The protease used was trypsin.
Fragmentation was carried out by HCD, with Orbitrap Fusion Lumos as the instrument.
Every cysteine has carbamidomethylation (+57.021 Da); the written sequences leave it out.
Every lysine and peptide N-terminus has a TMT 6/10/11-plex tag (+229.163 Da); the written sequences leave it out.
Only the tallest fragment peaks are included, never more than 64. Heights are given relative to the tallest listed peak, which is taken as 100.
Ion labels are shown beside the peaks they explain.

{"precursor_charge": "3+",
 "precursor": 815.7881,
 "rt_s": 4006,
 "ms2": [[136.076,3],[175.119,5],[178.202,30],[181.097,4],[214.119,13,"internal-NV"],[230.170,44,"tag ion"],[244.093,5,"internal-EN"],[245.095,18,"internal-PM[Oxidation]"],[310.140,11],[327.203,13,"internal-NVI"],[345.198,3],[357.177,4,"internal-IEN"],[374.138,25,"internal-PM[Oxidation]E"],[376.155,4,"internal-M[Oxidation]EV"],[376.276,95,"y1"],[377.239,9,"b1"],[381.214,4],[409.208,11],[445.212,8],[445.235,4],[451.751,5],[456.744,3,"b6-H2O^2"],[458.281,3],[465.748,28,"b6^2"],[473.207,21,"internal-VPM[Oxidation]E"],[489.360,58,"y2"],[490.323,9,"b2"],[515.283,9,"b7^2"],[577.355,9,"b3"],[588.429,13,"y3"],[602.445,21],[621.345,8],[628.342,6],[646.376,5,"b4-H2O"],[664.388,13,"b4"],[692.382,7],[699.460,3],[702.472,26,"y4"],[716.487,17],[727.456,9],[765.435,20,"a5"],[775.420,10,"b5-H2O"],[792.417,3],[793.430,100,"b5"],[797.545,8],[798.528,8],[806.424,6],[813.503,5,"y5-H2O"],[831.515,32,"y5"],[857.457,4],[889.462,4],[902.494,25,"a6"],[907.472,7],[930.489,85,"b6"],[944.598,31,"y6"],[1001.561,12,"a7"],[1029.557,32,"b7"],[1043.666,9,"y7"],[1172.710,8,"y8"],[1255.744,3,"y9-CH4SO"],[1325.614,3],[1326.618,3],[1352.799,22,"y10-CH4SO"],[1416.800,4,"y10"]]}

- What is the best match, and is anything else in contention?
  FISSEHVPM[Oxidation]EVIENVIK (prob. 99%)

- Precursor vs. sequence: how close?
  The calculated m/z equals 815.7870; accordingly, the error equals +1.4 ppm.

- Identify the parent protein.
  Iodotyrosine deiodinase 1 (Iyd, Q9DCX8), residues 101 to 117.

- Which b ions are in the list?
  b1, b2, b3, b4, b5, b6 and b7.